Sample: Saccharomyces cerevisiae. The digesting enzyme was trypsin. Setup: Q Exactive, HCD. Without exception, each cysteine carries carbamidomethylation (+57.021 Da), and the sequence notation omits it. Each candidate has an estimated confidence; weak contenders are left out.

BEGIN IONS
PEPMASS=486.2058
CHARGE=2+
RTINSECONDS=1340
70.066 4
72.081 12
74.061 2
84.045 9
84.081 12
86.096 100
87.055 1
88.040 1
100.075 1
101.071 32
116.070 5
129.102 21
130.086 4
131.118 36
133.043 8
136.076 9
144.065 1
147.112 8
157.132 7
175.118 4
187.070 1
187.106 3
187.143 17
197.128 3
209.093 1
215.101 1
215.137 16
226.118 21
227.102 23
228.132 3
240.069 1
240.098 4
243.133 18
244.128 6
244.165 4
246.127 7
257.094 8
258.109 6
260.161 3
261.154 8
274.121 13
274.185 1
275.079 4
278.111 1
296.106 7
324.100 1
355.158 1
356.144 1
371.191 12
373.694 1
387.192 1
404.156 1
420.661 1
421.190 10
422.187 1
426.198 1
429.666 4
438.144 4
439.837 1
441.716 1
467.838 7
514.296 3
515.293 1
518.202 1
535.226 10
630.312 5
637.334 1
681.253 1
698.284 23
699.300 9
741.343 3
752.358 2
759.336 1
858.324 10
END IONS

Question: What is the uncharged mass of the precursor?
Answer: 970.397 Da [(m/z − 1.00728) × 2].

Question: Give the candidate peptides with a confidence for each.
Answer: LCYNCNK (99%)

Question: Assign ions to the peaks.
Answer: {"84.081": "imm(K-NH3)", "86.096": "imm(L/I)", "87.055": "imm(N)", "129.102": "y1-H2O", "130.086": "y1-NH3", "133.043": "imm(C(cam))", "136.076": "imm(Y)", "147.112": "y1", "244.128": "y2-NH3", "246.127": "a2", "261.154": "y2", "274.121": "b2", "404.156": "y3-NH3", "421.190": "y3", "429.666": "y6++", "438.144": "CYN internal", "518.202": "y4-NH3", "535.226": "y4", "681.253": "y5-NH3", "698.284": "y5", "858.324": "y6"}